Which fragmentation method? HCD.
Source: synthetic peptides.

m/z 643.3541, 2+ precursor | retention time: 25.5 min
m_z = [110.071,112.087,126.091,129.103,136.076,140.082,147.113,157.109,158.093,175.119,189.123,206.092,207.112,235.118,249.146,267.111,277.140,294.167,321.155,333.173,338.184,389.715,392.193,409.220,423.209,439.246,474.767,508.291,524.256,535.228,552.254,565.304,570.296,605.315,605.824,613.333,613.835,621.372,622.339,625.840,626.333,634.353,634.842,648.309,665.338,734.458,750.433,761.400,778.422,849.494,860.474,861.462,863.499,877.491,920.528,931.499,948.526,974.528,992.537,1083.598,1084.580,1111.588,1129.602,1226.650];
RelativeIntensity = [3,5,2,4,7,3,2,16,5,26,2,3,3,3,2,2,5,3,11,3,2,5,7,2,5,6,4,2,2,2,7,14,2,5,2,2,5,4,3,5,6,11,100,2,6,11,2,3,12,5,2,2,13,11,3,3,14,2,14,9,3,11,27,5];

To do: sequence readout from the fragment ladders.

Since the precursor at m/z 643.3541 has charge 2+, its neutral mass is 1284.694 Da.

Starting from water plus a proton (19.018), the y series reads from the C-terminus:
y1 175.119: +156.101 = R
y2 338.184: +163.065 = Y
y3 409.220: +71.036 = A
y4 508.291: +99.071 = V
y5 621.372: +113.081 = L/I
y6 734.458: +113.086 = L/I
y7 863.499: +129.041 = E
y8 992.537: +129.038 = E
y9 1129.602: +137.065 = H
Remainder from the last y ion to MH+: 156.10 = R

b ladder from the N-terminus, baseline proton = 1.007:
b2 294.167: +293.160 = a gap that could be H + R
b3 423.209: +129.042 = E
b4 552.254: +129.045 = E
b5 665.338: +113.084 = L/I
b6 778.422: +113.084 = L/I
b7 877.491: +99.069 = V
b8 948.526: +71.035 = A
b9 1111.588: +163.062 = Y
How far from the last b ion to MH+ minus water? 156.10 = R

The assignment is RHEELLVAYR, and calculation gives its mass as 1284.694 Da. The ladders do not distinguish L from I.

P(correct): 99%
Fragment ions: 110.07 is imm H, 112.09 is imm R-NH3, 136.08 is imm Y, 157.11 is y1-H2O+, 158.09 is y1-NH3+, 175.12 is y1+, 267.11 is internal-HE, 277.14 is b2-NH3+, 294.17 is b2+, 321.16 is y2-NH3+, 333.17 is b5++, 338.18 is y2+, 389.72 is b6++, 392.19 is y3-NH3+, 409.22 is y3+, 423.21 is b3+, 439.25 is b7++, 474.77 is b8++, 508.29 is y4+, 524.26 is a4+, 535.23 is b4-NH3+, 552.25 is b4+, 565.30 is y9++, 621.37 is y5+, 634.35 is prec-H2O++, 634.84 is prec-NH3++, 648.31 is b5-NH3+, 665.34 is b5+, 734.46 is y6+, 761.40 is b6-NH3+, 778.42 is b6+, 849.49 is a7+, 863.50 is y7+, 877.49 is b7+, 920.53 is a8+, 931.50 is b8-NH3+, 948.53 is b8+, 974.53 is y8-H2O+, 992.54 is y8+, 1083.60 is a9+, 1111.59 is b9+, 1129.60 is y9+